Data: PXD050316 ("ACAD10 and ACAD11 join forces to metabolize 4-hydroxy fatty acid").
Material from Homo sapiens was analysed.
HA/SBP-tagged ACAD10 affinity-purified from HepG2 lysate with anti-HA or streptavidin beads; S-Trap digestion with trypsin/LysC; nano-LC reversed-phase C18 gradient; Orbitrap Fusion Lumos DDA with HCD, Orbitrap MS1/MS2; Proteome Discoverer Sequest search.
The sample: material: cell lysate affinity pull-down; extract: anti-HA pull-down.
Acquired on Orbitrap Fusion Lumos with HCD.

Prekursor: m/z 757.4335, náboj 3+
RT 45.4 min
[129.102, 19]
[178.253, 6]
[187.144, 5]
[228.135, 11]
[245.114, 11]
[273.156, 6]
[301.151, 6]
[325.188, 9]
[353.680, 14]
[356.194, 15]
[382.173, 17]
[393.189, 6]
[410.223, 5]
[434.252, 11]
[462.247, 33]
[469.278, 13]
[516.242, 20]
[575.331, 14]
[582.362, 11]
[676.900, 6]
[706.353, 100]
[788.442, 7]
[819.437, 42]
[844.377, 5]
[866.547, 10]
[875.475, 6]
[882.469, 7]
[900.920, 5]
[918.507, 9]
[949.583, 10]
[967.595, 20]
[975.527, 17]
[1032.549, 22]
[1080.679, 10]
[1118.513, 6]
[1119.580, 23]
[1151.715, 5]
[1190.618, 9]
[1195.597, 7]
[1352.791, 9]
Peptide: LNQLLKGVTIASGGVLPNIHPE (0.99)
Chemical formula: C102H172N28O30
Calculated monoisotopic mass: 2269.2794 Da
Precursor error: -0.3 ppm
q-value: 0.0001
From protein: Core histone macro-H2A.1 (MACROH2A1, O75367)
Residues: 91-112
Protein's organism: Homo sapiens
Neutral mass: 2269.279 Da
Order not fixed by the main ion series: L1-N2, K6-V8, P17-I19, P21-E22
Ion assignments: 228.14 (b(2)); 245.11 (y(2)); 301.15 (int(SGGV)); 325.19 (int(LPN)); 353.68 (y(6)^2+); 356.19 (b(3)); 382.17 (y(3)); 410.22 (y(7)^2+); 462.25 (int(PNIH)); 469.28 (b(4)); 582.36 (b(5)); 676.90 (b(14)^2+); 706.35 (y(6)); 819.44 (y(7)); 866.55 (b(8)); 918.51 (y(8)); 949.58 (b(9)-H2O); 967.60 (b(9)); 975.53 (y(9)); 1032.55 (y(10)); 1080.68 (b(10)); 1119.58 (y(11)); 1151.72 (b(11)); 1190.62 (y(12)); 1352.79 (b(14))